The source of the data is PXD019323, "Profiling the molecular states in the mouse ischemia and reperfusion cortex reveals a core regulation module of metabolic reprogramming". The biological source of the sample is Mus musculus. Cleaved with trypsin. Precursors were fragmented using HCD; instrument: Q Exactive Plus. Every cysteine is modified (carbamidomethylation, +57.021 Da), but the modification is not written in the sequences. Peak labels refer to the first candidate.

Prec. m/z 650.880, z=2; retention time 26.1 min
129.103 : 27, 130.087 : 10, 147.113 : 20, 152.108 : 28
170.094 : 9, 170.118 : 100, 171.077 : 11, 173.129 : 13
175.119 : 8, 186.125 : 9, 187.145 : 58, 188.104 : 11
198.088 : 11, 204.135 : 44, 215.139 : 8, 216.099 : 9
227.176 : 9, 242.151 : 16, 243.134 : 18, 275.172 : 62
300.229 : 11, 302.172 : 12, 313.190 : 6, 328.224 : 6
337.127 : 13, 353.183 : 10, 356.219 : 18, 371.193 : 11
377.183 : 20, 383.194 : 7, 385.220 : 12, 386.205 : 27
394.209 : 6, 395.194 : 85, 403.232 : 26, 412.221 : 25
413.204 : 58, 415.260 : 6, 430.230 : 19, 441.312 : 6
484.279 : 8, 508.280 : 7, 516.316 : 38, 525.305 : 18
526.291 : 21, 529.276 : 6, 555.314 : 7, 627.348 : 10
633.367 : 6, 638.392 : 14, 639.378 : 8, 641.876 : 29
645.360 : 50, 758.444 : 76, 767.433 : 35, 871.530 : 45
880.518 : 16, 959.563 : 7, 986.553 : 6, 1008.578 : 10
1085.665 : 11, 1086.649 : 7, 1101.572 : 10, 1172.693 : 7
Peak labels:
- 147.113: y1 +K
- 204.135: y2 +G
- 275.172: y3 +A
- 403.232: y4 +Q
- 516.316: y5 +L
- 645.360: y6 +E
- 758.444: y7 +L
- 871.530: y8 +L
- 1085.665: y9 +K[hydroxyisobutyryl]
- 1172.693: y10 +S
- 216.099: b2 +QS
- 430.230: b3 +K[hydroxyisobutyryl]
- 129.103: y1-18
- 130.087: y1-17
- 186.125: y2-18
- 385.220: y4-18
- 386.205: y4-17
- 627.348: y6-18
- 198.088: b2-18
- 412.221: b3-18
- 413.204: b3-17
- 525.305: b4-18
- 526.291: b4-17
- 638.392: b5-18
- 639.378: b5-17
- 767.433: b6-18
- 880.518: b7-18
- 1008.578: b8-18
- 188.104: a2
- 641.876: parent-18(2+)
- 215.139: int LE-28
- 227.176: int LL
- 242.151: int LQ
- 243.134: int LE
- 300.229: int K[hydroxyisobutyryl]L-28
- 302.172: int SK[hydroxyisobutyryl]
- 313.190: int LQA
- 328.224: int K[hydroxyisobutyryl]L
- 353.183: int ELQ-18
- 356.219: int LLE
- 371.193: int ELQ
- 415.260: int SK[hydroxyisobutyryl]L
- 441.312: int K[hydroxyisobutyryl]LL
- 484.279: int LELQ
Peptide: QSK[hydroxyisobutyryl]LLELQAGK (good, 90%)
Modified residues: hydroxyisobutyrylation on K3; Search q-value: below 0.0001; Precursor neutral mass: 1299.745 Da; Order not fixed by the main ion series: none